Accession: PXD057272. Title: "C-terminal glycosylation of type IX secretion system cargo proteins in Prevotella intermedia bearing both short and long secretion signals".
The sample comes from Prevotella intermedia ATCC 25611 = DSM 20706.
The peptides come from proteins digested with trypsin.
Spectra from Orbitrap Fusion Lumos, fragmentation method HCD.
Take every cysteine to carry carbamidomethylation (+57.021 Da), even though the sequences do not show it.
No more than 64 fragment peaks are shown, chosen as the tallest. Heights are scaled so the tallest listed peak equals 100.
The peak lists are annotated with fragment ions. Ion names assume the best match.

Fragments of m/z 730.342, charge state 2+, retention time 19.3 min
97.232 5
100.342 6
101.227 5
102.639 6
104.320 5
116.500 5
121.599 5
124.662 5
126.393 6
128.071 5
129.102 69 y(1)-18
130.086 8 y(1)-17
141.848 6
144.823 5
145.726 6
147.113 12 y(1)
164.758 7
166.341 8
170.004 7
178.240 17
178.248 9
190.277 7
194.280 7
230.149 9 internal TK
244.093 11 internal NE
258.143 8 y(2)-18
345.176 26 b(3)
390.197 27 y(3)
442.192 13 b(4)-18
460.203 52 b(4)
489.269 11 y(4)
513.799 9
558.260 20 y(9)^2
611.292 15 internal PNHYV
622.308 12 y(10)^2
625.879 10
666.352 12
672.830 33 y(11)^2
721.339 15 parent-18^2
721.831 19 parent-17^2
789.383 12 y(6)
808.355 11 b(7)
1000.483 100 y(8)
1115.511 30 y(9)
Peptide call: DTKDPNHYVNEK, high, 99%
Mods: none
Formula: C62H94N18O23
Calculated monoisotopic mass: 1458.6739 Da
Bond coverage: 9 of 11
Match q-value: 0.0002
Precursor neutral mass: 1458.669 Da